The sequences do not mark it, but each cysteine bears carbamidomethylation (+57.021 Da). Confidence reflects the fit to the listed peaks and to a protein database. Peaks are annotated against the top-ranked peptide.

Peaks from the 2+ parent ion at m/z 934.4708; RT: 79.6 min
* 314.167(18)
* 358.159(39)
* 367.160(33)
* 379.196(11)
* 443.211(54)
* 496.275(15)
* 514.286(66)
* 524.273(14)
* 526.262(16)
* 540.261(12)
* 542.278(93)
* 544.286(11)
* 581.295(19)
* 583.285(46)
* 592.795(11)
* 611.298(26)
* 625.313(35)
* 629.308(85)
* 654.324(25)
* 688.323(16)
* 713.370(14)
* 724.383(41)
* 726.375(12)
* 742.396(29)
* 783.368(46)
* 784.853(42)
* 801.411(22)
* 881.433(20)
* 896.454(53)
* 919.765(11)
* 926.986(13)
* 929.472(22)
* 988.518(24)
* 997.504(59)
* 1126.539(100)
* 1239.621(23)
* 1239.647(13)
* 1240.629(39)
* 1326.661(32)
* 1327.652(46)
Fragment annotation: 379.196 y3 | 526.262 y4 | 583.285 y5 | 654.324 y6 | 783.368 y7 | 896.454 y8 | 997.504 y9 | 1126.539 y10 | 1239.621 y11 | 1326.661 y12 | 713.370 y13 2+ | 314.167 b3 | 443.211 b4 | 542.278 b5 | 629.308 b6 | 742.396 b7 | 524.273 b5-H2O | 611.298 b6-H2O | 724.383 b7-H2O | 514.286 a5 | 358.159 int(EEV)
Best match: ALEEVSIETIEAGFMTK (99%)
Modifications: none
Chemical formula: C82H134N18O29S
Calculated mass: 1866.9285 Da
Matched intensity: 68%
Bond coverage: 12 of 16
From protein: Isocitrate dehydrogenase [NADP] cytoplasmic (IDH1, O75874)
Protein positions: 358-374
Protein's organism: Homo sapiens
Peptide ends: one end was not made by the enzyme
Order not shown by the fragments: A1-E3, M15-K17

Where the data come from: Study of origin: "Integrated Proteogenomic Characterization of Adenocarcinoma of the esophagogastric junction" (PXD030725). organism=Homo sapiens. Recorded for this sample: material: esophagogastric junction tissue. Proteins were cut into peptides with trypsin. The peptides were measured on autoflex.